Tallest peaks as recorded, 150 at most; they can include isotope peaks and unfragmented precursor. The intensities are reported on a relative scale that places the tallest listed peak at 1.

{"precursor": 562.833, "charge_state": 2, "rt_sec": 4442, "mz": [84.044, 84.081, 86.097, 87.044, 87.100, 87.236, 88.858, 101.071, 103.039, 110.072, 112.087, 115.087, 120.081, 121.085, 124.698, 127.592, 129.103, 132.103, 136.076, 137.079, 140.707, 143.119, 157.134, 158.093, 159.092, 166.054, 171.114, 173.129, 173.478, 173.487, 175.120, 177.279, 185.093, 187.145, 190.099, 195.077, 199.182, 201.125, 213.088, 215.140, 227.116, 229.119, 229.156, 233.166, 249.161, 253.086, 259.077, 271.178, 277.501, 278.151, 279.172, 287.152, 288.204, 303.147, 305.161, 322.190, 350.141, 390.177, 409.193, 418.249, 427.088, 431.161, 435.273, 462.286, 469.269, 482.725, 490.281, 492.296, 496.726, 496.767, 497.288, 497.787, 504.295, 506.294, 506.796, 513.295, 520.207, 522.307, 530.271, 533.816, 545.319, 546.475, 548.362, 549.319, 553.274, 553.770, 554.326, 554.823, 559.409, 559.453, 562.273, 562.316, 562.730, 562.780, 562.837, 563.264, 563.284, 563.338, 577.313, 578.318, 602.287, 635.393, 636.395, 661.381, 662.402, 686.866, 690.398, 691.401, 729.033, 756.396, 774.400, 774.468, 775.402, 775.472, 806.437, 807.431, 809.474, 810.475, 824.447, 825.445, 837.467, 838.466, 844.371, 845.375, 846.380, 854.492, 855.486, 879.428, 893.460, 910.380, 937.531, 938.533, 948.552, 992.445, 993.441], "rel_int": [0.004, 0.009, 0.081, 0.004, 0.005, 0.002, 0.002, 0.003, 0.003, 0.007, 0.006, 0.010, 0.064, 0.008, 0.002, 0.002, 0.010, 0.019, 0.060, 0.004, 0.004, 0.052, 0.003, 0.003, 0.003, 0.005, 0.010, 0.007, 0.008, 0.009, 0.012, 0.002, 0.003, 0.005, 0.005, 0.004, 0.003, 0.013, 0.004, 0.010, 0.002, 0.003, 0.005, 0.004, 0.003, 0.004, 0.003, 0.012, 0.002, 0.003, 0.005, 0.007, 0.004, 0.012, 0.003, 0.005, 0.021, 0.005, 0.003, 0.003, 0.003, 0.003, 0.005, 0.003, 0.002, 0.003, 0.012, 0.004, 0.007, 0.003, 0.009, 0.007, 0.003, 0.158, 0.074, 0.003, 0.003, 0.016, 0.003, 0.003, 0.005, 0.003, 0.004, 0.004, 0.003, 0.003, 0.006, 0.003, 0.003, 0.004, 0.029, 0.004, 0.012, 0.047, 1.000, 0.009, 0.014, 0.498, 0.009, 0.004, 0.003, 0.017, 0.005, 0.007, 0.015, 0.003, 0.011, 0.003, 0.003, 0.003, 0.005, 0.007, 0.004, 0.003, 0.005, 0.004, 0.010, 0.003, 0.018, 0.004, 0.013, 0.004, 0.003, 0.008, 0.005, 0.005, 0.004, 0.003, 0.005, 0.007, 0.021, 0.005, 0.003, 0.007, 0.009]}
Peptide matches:
  GLYRSIFRL (confidence 99%)
PTMs: none
Molecular formula: C53H85N15O12
Calculated mass: 1123.6502 Da
Intensity explained: 73%
Bond coverage: 6 of 8
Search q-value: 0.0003
Source protein: LYR motif-containing protein 1 (LYRM1, O43325)
Peaks accounted for:
y_1: 132.10
y_2: 288.20
y_3: 435.27
y_4: 548.36
y_5: 635.39
b_2: 171.11
b_4: 490.28
b_5: 577.31
b_6: 690.40
b_7: 837.47
b_8++: 497.29
y_2-NH3: 271.18
y_3-NH3: 418.25
y_6-NH3: 774.47
y_7-NH3: 937.53
y_7-NH3++: 469.27
a_2: 143.12
a_4: 462.29
a_5: 549.32
a_6: 662.40
a_7: 809.47
precursor-NH3++: 554.33
precursor++: 562.84
int(SI-CO): 173.13
int(SI): 201.13
int(RSIF): 504.30
immonium L/I: 86.10
immonium R-NH3: 112.09
immonium F: 120.08
immonium Y: 136.08
immonium L/I iso1: 87.10
immonium F iso1: 121.09
immonium Y iso1: 137.08
b_8++ iso1: 497.79
precursor-NH3++ iso1: 554.82
precursor++ iso1: 563.34
b_5 iso1: 578.32
y_5 iso1: 636.40
b_6 iso1: 691.40
y_6-NH3 iso1: 775.47
a_7 iso1: 810.48
b_7 iso1: 838.47
y_7-NH3 iso1: 938.53

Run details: The origin of the sample is Homo sapiens. The peptides went into the measurement without being digested by a protease. Instrument and fragmentation method: Orbitrap Fusion, HCD.